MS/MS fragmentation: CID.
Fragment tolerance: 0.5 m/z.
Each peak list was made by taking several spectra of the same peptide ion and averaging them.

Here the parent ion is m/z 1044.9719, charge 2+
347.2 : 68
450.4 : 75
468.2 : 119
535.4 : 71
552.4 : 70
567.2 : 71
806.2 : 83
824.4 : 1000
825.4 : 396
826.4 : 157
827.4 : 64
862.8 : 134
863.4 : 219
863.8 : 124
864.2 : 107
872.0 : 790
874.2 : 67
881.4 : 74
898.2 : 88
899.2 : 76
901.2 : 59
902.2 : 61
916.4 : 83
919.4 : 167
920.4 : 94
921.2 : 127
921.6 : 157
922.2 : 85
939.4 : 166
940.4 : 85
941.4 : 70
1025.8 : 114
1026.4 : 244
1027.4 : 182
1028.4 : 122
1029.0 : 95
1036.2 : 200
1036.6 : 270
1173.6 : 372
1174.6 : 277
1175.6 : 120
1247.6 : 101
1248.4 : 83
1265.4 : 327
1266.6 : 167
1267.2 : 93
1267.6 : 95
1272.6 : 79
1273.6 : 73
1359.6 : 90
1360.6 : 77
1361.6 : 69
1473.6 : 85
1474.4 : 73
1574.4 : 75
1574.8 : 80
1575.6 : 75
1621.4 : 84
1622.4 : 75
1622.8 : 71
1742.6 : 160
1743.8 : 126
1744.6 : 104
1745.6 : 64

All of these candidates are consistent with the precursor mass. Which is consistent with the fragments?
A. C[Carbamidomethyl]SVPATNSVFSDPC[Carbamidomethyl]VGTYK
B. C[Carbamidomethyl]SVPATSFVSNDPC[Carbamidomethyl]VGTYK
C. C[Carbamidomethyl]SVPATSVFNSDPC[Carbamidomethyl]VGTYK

C[Carbamidomethyl]SVPATNSVFSDPC[Carbamidomethyl]VGTYK, labeled A.

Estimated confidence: 0.99
Peak identities: {"824.4": "y7", "872.0": "y16 2+", "825.4": "y7 isotope", "1173.6": "y10", "1265.4": "b12", "1174.6": "y10 isotope", "1026.4": "y9", "1036.2": "precursor-H2O 2+", "1027.4": "y9 isotope", "1266.6": "b12 isotope", "939.4": "y8", "921.6": "y17 2+", "468.2": "y4", "1359.6": "y12", "1473.6": "y13", "940.4": "y8 isotope", "916.4": "b9", "1574.8": "y14", "1272.6": "y11", "1360.6": "y12 isotope", "1474.4": "y13 isotope", "1273.6": "y11 isotope", "567.2": "y5", "347.2": "b3"}